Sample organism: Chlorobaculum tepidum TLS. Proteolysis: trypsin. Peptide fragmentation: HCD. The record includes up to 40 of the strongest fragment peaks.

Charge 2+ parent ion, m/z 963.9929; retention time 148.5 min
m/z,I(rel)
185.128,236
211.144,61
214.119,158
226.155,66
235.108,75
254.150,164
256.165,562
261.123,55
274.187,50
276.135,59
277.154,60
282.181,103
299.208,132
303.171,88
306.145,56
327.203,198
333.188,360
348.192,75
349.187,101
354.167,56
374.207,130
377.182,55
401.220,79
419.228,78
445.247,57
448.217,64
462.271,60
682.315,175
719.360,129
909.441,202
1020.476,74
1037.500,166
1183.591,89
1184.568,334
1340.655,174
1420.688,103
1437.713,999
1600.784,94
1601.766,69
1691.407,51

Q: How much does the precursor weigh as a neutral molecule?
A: The m/z less the proton mass (1.00728), all multiplied by 2, is 1925.971 Da.

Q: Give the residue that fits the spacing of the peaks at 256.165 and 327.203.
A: The spacing comes out at 71.038. That corresponds to alanine (A), residue mass 71.037.

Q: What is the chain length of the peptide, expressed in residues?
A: The peptide is 18 residues long.

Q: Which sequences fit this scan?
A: LAAAYPGVFQNLSFDSAR (very high, 99%)

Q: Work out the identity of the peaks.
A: 185.128 b(2)+, 214.119 int. AAA, 235.108 int. AY, 254.150 int. PGV, 256.165 b(3)+, 261.123 int. YP, 276.135 int. FQ, 299.208 a(4)+, 306.145 int. AAY, 327.203 b(4)+, 333.188 y(3)+, 348.192 int. LSF, 377.182 int. AAAY, 401.220 int. PGVF, 448.217 y(4)+, 682.315 y(6)+, 719.360 y(13)++, 909.441 y(8)+, 1020.476 y(9)-NH3+, 1037.500 y(9)+, 1184.568 y(10)+, 1340.655 y(12)+, 1420.688 y(13)-NH3+, 1437.713 y(13)+, 1600.784 y(14)+

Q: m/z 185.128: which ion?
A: The ion observed at m/z 185.128 is b(2)+. It represents the first 2 residues (LA), charge 1+.

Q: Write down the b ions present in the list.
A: b2, b3 and b4.

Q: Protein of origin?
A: ATP synthase gamma chain (atpG, Q8KAW9), residues 137 to 154.